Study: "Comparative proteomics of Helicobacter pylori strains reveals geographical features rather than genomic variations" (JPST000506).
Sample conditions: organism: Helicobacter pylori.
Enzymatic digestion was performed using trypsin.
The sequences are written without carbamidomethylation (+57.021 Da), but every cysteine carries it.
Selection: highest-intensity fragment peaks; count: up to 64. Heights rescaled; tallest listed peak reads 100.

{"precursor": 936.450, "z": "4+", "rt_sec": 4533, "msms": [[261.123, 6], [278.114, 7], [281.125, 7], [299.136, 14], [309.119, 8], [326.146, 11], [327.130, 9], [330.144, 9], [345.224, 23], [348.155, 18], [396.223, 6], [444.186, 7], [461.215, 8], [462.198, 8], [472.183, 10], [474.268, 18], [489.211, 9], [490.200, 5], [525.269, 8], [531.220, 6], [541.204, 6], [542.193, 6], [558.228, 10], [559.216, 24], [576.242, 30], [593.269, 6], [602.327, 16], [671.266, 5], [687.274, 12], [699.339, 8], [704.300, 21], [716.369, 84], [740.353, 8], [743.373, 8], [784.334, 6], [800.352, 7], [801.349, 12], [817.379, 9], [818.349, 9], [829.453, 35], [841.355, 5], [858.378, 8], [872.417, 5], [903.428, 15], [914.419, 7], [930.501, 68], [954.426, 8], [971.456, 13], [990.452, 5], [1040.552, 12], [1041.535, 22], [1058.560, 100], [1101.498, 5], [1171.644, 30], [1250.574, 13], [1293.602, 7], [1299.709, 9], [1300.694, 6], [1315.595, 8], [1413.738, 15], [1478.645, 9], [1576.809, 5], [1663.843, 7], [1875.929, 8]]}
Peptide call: NNPYSPQGIETNYYLNPNSYNQIQTINQELGR [very strong]
PTMs: none; Molecular formula: C163H244N46O56; Matched intensity: 81%; Cleavages seen: 20 of 31; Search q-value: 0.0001; Measured neutral mass: 3741.771 Da; Residues the ladder does not order: N1-P3, P6-Q7, E10-N12, Y14-N18, L30-R32
Fragment annotation: 261.123 int(PY), 278.114 int(NY), 281.125 int(PNS-H2O), 299.136 int(PNS), 309.119 b3-NH3, 326.146 b3, 330.144 int(PYS-H2O), 345.224 y3, 348.155 int(PYS), 396.223 int(PQGI), 461.215 a4, 462.198 int(NPYS), 472.183 b4-NH3, 474.268 y4, 489.211 b4, 525.269 int(PQGIE), 558.228 b5-H2O, 559.216 b5-NH3, 576.242 b5, 602.327 y5, 699.339 y6-NH3, 704.300 int(PNSYNQ), 716.369 y6, 784.334 b7-NH3, 801.349 b7, 829.453 y7, 841.355 b8-NH3, 858.378 b8, 930.501 y8, 954.426 b9-NH3, 971.456 b9, 1040.552 y9-H2O, 1041.535 y9-NH3, 1058.560 y9, 1171.644 y10, 1299.709 y11, 1315.595 b12, 1413.738 y12, 1478.645 b13, 1576.809 y13, 1663.843 y14